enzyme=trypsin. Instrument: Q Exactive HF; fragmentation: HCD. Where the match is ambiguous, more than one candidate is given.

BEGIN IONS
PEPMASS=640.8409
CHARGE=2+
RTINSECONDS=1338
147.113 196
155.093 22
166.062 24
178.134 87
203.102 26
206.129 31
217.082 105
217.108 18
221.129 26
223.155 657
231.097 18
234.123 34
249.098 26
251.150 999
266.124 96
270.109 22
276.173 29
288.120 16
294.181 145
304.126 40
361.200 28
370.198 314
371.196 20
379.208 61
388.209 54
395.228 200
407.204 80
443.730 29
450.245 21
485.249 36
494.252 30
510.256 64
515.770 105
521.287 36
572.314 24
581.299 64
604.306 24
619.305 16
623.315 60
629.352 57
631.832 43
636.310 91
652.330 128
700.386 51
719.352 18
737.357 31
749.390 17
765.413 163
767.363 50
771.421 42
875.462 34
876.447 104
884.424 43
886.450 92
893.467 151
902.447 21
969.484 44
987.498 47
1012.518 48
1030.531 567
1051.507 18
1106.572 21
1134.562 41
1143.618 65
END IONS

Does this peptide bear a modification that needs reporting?
Negative.

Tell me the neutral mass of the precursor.
Subtract 1.00728 from the m/z and multiply the result by 2: 1279.667 Da.

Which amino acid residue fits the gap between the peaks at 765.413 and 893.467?
The interval measures 128.054 and matches glutamine (Q), residue mass 128.059.

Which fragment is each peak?
147.113 y1, 217.082 internal DT, 223.155 a2, 251.150 b2, 266.124 internal HQ, 270.109 internal ADT-H2O, 276.173 y2-H2O, 288.120 internal ADT, 294.181 y2, 370.198 b3-H2O, 379.208 internal LHQ, 388.209 b3, 395.228 y3, 443.730 b8++, 450.245 internal HQLA, 485.249 b9-H2O++, 494.252 b9++, 510.256 y4, 515.770 y9++, 572.314 y10++, 581.299 y5, 629.352 b5, 631.832 parent-H2O++, 652.330 y6, 700.386 b6, 765.413 y7, 771.421 b7, 875.462 y8-H2O, 876.447 y8-NH3, 886.450 b8, 893.467 y8, 969.484 b9-H2O, 987.498 b9, 1012.518 y9-H2O, 1030.531 y9, 1106.572 a10, 1134.562 b10, 1143.618 y10

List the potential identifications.
HLHQLAADTFK [0.99]